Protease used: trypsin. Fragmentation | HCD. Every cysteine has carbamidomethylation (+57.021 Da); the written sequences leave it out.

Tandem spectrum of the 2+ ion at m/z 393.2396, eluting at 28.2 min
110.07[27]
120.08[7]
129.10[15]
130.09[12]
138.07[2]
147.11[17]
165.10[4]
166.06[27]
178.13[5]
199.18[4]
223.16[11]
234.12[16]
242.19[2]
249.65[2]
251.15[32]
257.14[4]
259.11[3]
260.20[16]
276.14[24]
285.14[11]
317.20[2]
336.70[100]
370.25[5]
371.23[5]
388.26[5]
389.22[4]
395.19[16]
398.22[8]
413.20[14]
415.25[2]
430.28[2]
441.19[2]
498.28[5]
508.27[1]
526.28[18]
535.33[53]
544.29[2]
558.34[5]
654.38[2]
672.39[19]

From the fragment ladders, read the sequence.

Precursor neutral mass is 784.465 Da (m/z 393.2396, charge state 2+).

Take water plus a proton (19.018) as the start and read the y series from the C-terminus:
y1 147.11: +128.09 = K
y2 260.20: +113.09 = L/I
y3 388.26: +128.06 = Q
y4 535.33: +147.07 = F
y5 672.39: +137.06 = H
What remains between the final y ion and the whole peptide (MH+)? 113.08 = L/I

b series, N-terminal end first, starting from the mass of a proton (1.007):
b2 251.15: +250.14 = a gap, perhaps H + L/I
b3 398.22: +147.07 = F
b4 526.28: +128.06 = Q
Remaining mass between the last b ion and MH+ - H2O: 241.18 = a gap, perhaps K + L/I

Match: IHFQIK, calculated mass 784.460 Da. The masses do not tell L from I, so that choice is not read from the ladders.

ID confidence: 99%
Peaks accounted for: [(147.11, "y1+"), (260.20, "y2+"), (388.26, "y3+"), (535.33, "y4+"), (672.39, "y5+"), (336.70, "y5++"), (251.15, "b2+"), (398.22, "b3+"), (526.28, "b4+"), (129.10, "y1-H2O+"), (130.09, "y1-NH3+"), (242.19, "y2-H2O+"), (370.25, "y3-H2O+"), (371.23, "y3-NH3+"), (508.27, "b4-H2O+"), (223.16, "a2+"), (498.28, "a4+"), (257.14, "internal HF-CO"), (276.14, "internal FQ"), (285.14, "internal HF"), (389.22, "internal FQI"), (413.20, "internal HFQ"), (110.07, "immonium H"), (120.08, "immonium F")]